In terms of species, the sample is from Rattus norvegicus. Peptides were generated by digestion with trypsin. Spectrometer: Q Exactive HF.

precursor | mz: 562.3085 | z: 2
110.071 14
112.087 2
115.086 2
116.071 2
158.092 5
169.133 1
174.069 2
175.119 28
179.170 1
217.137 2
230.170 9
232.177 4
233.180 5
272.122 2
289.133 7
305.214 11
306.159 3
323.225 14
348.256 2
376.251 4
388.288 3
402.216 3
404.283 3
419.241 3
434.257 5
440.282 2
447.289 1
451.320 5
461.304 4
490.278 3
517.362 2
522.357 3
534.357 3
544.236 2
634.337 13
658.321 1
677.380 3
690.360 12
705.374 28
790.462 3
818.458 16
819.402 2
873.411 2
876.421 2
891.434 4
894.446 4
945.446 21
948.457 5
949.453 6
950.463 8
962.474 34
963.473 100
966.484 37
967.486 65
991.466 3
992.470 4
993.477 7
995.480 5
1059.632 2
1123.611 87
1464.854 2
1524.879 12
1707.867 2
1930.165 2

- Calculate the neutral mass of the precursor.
  A neutral mass of 1122.602 Da follows from (m/z − 1.00728) × 2.

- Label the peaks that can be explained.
    112.09 imm. R-NH3
  158.09 y1-NH3
  175.12 y1
  289.13 y2-NH3
  305.21 tag ion
  306.16 y2
  402.22 y3-NH3
  419.24 y3
  434.26 b1
  490.28 y4
  634.34 b3
  677.38 a4
  690.36 y6
  705.37 b4
  790.46 a5
  818.46 b5
  1123.61 precursor

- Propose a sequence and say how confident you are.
    [TMTpro]-EEAALMR (high, 95%)

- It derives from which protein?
  MTCL family member 3 (Mtcl3, A0ABK0L8H3), residues 531 to 537.

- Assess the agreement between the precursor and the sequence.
  Calc. m/z 562.3087, error -0.3 ppm.

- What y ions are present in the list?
  y1, y2, y3, y4 and y6.